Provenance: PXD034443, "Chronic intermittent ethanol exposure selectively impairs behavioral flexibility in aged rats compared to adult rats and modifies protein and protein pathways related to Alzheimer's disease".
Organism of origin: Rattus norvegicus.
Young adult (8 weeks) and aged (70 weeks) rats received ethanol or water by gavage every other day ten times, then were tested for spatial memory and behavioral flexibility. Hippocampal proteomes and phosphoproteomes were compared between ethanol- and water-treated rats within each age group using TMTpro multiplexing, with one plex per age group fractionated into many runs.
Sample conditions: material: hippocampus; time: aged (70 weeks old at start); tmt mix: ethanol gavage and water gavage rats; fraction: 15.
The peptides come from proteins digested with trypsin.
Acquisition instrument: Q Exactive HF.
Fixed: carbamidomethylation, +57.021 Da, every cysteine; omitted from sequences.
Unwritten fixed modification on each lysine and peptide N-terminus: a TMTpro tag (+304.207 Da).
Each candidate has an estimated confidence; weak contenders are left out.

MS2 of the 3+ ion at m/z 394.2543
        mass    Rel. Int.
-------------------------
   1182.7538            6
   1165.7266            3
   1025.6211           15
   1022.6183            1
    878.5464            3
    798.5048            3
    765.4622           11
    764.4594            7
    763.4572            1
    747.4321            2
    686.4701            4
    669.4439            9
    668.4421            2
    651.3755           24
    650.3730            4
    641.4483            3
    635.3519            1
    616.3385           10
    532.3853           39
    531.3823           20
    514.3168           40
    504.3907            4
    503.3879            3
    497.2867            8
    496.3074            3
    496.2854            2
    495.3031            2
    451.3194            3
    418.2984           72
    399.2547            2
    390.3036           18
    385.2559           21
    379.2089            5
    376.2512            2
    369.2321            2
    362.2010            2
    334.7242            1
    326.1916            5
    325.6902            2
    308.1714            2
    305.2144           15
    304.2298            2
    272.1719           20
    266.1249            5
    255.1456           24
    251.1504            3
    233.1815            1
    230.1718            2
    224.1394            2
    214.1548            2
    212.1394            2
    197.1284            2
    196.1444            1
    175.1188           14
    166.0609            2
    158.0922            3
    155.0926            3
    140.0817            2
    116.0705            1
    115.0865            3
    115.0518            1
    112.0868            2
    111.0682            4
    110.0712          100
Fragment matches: 110.0712 is imm. H, 418.2984 is b1, 255.1456 is y2-17, 385.2559 is y3, 272.1719 is y2, 531.3823 is b2, 390.3036 is a1, 305.2144 is intact tag, 175.1188 is y1, 379.2089 is int. LHQ, 266.1249 is int. HQ, 650.3730 is y5, 251.1504 is int. LH, 158.0922 is y1-17, 503.3879 is a2, 495.3031 is y4-18, 112.0868 is imm. R-17, 325.6902 is y5^2+, 496.2854 is y4-17, 668.4421 is b3, 334.7242 is b3^2+, 763.4572 is y6
Ranked matches:
* LLHQLPR	99%
Calculated mass: 1179.7413 Da; Precursor error: -0.2 ppm; Intensity explained: 58%; Backbone bonds with an ion: 6 of 6; Measured neutral mass: 1179.741 Da; Cleavage: one end was not made by the enzyme; Residues whose order the peaks leave open: none